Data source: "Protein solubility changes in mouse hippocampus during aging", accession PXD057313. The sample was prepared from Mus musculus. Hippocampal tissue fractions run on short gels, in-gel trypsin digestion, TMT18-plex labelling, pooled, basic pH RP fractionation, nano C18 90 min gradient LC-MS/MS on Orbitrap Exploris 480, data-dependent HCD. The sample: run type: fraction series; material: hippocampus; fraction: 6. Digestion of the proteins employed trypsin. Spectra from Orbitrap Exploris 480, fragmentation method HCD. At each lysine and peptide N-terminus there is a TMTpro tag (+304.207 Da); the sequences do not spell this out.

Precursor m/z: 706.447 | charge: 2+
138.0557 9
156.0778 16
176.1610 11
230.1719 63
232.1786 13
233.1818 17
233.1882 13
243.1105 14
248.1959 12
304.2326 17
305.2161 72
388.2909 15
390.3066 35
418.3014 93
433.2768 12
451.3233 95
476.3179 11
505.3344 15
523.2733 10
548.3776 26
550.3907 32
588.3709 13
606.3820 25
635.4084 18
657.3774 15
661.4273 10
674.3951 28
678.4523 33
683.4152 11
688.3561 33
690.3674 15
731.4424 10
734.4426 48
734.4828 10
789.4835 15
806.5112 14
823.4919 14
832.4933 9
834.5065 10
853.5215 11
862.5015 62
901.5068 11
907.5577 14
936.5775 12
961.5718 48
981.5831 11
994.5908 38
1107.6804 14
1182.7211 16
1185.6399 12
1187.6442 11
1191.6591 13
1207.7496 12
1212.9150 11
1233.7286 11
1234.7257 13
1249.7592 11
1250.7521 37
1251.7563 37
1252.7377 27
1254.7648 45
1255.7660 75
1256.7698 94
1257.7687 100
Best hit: ISTQQVK (99%)
Modified residues: only the fixed ones | Chemical formula: C50[13C]14H112N12[15N]4O18 | Matched intensity: 40% | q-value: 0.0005 | Protein's organism: Mus musculus | Precursor neutral mass: 1410.879 Da | Order taken from the database: none
Peaks accounted for: 451.3233 [y1], 418.3014 [b1], 305.2161 [intact tag], 862.5015 [b5], 734.4426 [b4], 961.5718 [b6], 994.5908 [y6], 390.3066 [a1], 678.4523 [y3], 550.3907 [y2], 606.3820 [b3], 505.3344 [b2], 789.4835 [y4-NH3], 806.5112 [y4], 907.5577 [y5], 588.3709 [b3-H2O], 834.5065 [a5], 661.4273 [y3-NH3]
Apparently also in the isolation window: QQGITMK, charge 2, m/z 707.43; its peaks: 683.4152 [y3], 731.4424 [b4], 832.4933 [b5], 853.5215 [y5], 981.5831 [y6]